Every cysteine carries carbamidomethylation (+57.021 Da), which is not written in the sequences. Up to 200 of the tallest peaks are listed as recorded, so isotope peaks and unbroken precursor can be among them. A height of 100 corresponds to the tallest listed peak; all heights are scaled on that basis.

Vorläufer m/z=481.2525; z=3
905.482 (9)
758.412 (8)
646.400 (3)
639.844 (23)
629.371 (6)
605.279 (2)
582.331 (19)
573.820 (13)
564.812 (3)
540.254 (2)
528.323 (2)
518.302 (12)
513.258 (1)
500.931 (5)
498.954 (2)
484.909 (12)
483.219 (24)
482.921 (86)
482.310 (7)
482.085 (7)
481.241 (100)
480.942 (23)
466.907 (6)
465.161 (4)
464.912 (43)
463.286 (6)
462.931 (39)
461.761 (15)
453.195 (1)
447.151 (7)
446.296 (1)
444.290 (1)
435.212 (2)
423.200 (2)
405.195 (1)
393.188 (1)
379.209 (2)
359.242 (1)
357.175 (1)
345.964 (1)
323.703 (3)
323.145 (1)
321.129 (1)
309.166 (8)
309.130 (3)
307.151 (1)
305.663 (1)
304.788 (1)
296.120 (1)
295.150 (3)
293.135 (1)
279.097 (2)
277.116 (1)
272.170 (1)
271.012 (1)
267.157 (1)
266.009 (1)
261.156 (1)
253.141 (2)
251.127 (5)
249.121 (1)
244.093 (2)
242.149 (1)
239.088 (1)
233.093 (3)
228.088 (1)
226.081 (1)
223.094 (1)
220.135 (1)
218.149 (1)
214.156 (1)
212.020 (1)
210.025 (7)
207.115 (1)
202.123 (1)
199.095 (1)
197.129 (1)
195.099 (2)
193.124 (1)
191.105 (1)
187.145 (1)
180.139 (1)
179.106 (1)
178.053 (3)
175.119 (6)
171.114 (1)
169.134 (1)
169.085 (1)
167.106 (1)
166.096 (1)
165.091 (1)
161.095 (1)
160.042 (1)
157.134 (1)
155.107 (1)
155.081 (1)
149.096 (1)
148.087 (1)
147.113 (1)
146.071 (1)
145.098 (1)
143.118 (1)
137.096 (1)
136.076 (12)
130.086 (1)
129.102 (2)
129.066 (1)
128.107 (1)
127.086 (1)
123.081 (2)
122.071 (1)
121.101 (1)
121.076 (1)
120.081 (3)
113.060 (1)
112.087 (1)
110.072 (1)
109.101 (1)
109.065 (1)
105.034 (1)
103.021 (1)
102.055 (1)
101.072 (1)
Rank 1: YDQLFETTLRR
Confidence: 99%
Mods: none
Molecular formula: C64H100N18O20
Calculated monoisotopic mass: 1440.7361 Da
Intensity explained: 23%
Backbone bonds with an ion: 6 of 10
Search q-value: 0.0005
Protein's organism: Chlamydomonas reinhardtii
Neutral mass: 1440.736 Da
Residues the ladder does not order: F5-E6, T7-R10
Labelled peaks:
y1 +R: 175.119
y5: 646.400
y5 2+: 323.703
y7 2+ +FE: 461.761
y8 2+ +L: 518.302
y9 2+ +Q: 582.331
y10 2+ +D: 639.844
b2 +YD: 279.097
y4-NH3: 528.323
y5-NH3: 629.371
y6-NH3: 758.412
y7-NH3: 905.482
y9-NH3 2+: 573.820
DQL internal: 357.175
Q immonium: 101.072
E immonium: 102.055
R-NH3 immonium: 112.087
F immonium: 120.081
Y immonium: 136.076

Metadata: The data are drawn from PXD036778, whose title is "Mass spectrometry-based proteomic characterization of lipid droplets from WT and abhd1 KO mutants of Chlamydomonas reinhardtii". Origin (species): Chlamydomonas reinhardtii. Experimental condition: material: isolated lipid droplets; treatment: nitrogen starvation; genotype: abhd1-2 knockout. The proteins were cleaved with trypsin. Spectrometer: Q Exactive HF.